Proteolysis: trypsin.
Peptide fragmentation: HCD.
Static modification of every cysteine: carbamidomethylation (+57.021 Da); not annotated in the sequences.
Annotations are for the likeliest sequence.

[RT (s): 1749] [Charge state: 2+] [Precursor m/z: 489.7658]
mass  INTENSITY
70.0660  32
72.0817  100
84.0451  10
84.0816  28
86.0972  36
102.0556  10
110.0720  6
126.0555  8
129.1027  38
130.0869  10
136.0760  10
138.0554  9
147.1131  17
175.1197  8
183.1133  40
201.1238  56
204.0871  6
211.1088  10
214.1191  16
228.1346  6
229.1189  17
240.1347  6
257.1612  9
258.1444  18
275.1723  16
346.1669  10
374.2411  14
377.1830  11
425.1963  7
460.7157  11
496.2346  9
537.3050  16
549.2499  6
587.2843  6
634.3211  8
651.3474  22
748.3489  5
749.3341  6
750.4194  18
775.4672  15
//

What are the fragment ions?
147.1131: y1 +K; 275.1723: y2 +Q; 374.2411: y3 +V; 537.3050: y4 +Y; 651.3474: y5 +N; 750.4194: y6 +V; 229.1189: b2 +EV; 129.1027: y1-H2O; 130.0869: y1-NH3; 257.1612: y2-H2O; 258.1444: y2-NH3; 634.3211: y5-NH3; 211.1088: b2-H2O; 587.2843: b5-H2O; 102.0556: a1; 201.1238: a2; 214.1191: internal VN; 228.1346: internal VQ; 377.1830: internal VNY; 72.0817: V immonium; 84.0451: E-H2O immonium; 84.0816: K-NH3 immonium; 136.0760: Y immonium

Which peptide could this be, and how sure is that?
EVVNYVQK (confidence 99%)

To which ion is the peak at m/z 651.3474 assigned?
The peak at m/z 651.3474 comes from y5, that is, the last 5 residues (NYVQK), charge 1+.

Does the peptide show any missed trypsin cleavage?
No, none.

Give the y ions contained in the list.
y1, y2, y3, y4, y5 and y6.